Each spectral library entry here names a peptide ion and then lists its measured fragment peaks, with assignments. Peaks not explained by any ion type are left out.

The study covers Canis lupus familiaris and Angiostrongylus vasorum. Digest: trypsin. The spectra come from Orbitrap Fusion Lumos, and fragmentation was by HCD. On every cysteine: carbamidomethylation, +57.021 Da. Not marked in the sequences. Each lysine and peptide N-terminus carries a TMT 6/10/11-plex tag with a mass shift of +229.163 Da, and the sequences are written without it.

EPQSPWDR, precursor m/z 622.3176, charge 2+
112.087:2 "imm(R-17)"
158.092:4 "y1-17"
159.091:2 "imm(W)"
175.119:50 "y1"
226.118:6 "PQ internal"
230.170:34 "tag ion"
256.144:6 "PW-28 internal"
273.119:4 "y2-17"
284.139:8 "PW internal"
290.146:3 "y2"
313.150:8 "PQS internal"
331.218:35 "a1"
359.212:52 "b1"
371.171:2 "SPW internal"
399.166:9 "PWD internal"
443.214:2 "y7(2+)"
456.265:4 "b2"
459.198:3 "y3-17"
486.198:5 "SPWD internal"
556.251:15 "y4-17"
556.329:6 "a3"
573.277:13 "y4"
584.324:19 "b3"
613.311:6 "precursor-18(2+)"
642.299:2 "y5-18"
643.283:4 "y5-17"
643.361:11 "a4"
653.345:11 "b4-18"
654.329:2 "b4-17"
660.309:10 "y5"
671.355:34 "b4"
711.309:8 "PQSPWD internal"
771.341:2 "y6-17"
788.368:5 "y6"
867.409:4 "y7-18"
868.393:8 "y7-17"
885.420:100 "y7"
926.492:4 "a6"
954.487:4 "b6"
1069.511:16 "b7"
Certainty: secure, 99%

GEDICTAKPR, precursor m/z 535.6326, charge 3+
133.043:10 "imm(C(cam))"
175.118:16 "y1"
230.169:36 "tag ion"
255.144:24 "y2-17"
272.171:22 "y2"
350.736:5 "y4(2+)"
388.238:4 "a2"
401.260:5 "y5(2+)"
416.233:9 "b2"
429.301:5 "AK internal"
455.317:4 "KP internal"
481.275:7 "y6(2+)"
529.628:9 "precursor-18(3+)"
530.348:8 "TAK internal"
531.260:100 "b3"
537.817:83 "y7(2+)"
595.330:13 "y8(2+)"
612.402:7 "y3-17"
644.344:29 "b4"
659.851:7 "y9(2+)"
667.362:44 "b8(2+)"
683.439:8 "y4-17"
690.379:5 "CTAK internal"
700.465:7 "y4"
784.485:8 "y5-17"
801.512:13 "y5"
804.373:8 "b5"
905.422:6 "b6"
944.516:6 "y6-17"
961.542:18 "y6"
976.457:6 "b7"
1189.651:4 "y8"
Certainty: secure, 99%

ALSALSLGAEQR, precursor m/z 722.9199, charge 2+
175.118:64 "y1"
201.122:11 "LS internal"
230.169:100 "tag ion"
273.211:23 "a1"
286.151:17 "y2-17"
301.207:58 "b1"
303.176:51 "y2"
414.290:28 "b2"
501.322:30 "b3"
560.276:12 "y5"
572.359:31 "b4"
685.442:55 "b5"
713.914:12 "precursor-18(2+)"
754.463:25 "b6-18"
760.393:18 "y7"
772.474:34 "b6"
867.547:12 "b7-18"
873.475:16 "y8"
942.577:27 "b8"
944.512:19 "y9"
1013.616:20 "b9"
1031.544:63 "y10"
1142.658:24 "b10"
1144.628:50 "y11"
Certainty: secure, 99%

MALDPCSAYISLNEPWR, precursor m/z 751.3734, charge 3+
133.043:1 "imm(C(cam))"
136.075:13 "imm(Y)"
175.118:5 "y1"
201.122:2 "IS internal"
230.095:3 "PC-28 internal"
230.169:5 "tag ion"
256.144:2 "PW-28 internal"
258.090:2 "PC internal"
284.138:3 "PW internal"
327.111:2 "PCS-18 internal"
344.170:2 "y2-17"
345.122:1 "PCS internal"
361.210:3 "b1"
432.247:8 "b2"
441.223:9 "y3-17"
444.208:2 "SLNE internal"
458.250:15 "y3"
545.331:12 "b3"
569.283:1 "y4-18"
587.292:3 "y4"
660.357:100 "b4"
684.308:2 "y5-17"
701.334:10 "y5"
757.410:3 "b5"
814.418:9 "y6"
884.424:2 "y7-17"
889.444:1 "a6"
901.450:38 "y7"
917.440:4 "b6"
986.461:5 "b7-18"
1004.472:4 "b7"
1014.534:23 "y8"
1047.513:3 "a8"
1057.497:3 "b8-18"
1075.509:12 "b8"
1177.597:18 "y9"
1210.572:1 "a9"
1238.573:4 "b9"
1248.633:5 "y10"
1335.666:6 "y11"
Certainty: secure, 99%

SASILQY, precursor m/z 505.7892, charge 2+
101.071:7 "imm(Q)"
136.076:9 "imm(Y)"
182.081:15 "y1"
230.170:5 "tag ion"
242.149:5 "LQ internal"
292.129:27 "y2-18"
293.113:13 "y2-17"
310.139:2 "y2"
317.202:5 "b1"
360.244:3 "a2"
388.239:12 "b2"
447.276:10 "a3"
457.260:15 "b3-18"
475.271:100 "b3"
560.360:38 "a4"
570.344:19 "b4-18"
588.354:99 "b4"
673.444:6 "a5"
701.438:30 "b5"
801.501:1 "a6"
829.496:3 "b6"
Certainty: secure, 99%